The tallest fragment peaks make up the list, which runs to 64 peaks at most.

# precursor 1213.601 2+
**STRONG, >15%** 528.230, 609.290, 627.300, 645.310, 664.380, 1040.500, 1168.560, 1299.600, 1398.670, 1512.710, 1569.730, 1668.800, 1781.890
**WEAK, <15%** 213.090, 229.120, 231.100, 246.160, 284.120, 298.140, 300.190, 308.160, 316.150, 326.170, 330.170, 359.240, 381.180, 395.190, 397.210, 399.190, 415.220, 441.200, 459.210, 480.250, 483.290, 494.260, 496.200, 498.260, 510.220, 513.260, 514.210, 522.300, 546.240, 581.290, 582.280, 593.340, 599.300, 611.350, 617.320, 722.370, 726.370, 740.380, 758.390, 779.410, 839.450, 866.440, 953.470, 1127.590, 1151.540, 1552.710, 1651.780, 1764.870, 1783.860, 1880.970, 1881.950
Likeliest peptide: ETIDSVIVGNVMQSSSDAAYLAR - 99%
Chemical formula: C102H168N28O38S
Matched intensity: 78%
Bond coverage: 19 of 22
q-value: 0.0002
Measured neutral mass: 2425.187 Da
Residues whose order the peaks leave open: E1-T2, I3-D4, A22-R23
Fragment annotation: b2-H2O (213.090); internal ID (229.120); b2 (231.100); y2 (246.160); internal IDS-H2O (298.140); internal SVI (300.190); internal IDS (316.150); b3-H2O (326.170); y3 (359.240); internal IDSV (415.220); b4-H2O (441.200); b4 (459.210); y4 (522.300); b5-H2O (528.230); b5 (546.240); y5 (593.340); b6-H2O (627.300); b6 (645.310); y6 (664.380); b7-H2O (740.380); b7 (758.390); y7 (779.410); b8-H2O (839.450); y8 (866.440); y9 (953.470); y10 (1040.500); b11 (1127.590); y11-NH3 (1151.540); y11 (1168.560); y12 (1299.600); y13 (1398.670); y14 (1512.710); y15-NH3 (1552.710); y15 (1569.730); y16-NH3 (1651.780); y16 (1668.800); y17-NH3 (1764.870); y17 (1781.890); y18 (1880.970)

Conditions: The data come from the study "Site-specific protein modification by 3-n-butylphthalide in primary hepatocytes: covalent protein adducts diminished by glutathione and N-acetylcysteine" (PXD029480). Biological source: Rattus norvegicus. The peptides result from digestion with trypsin. These spectra were measured on Q Exactive HF-X.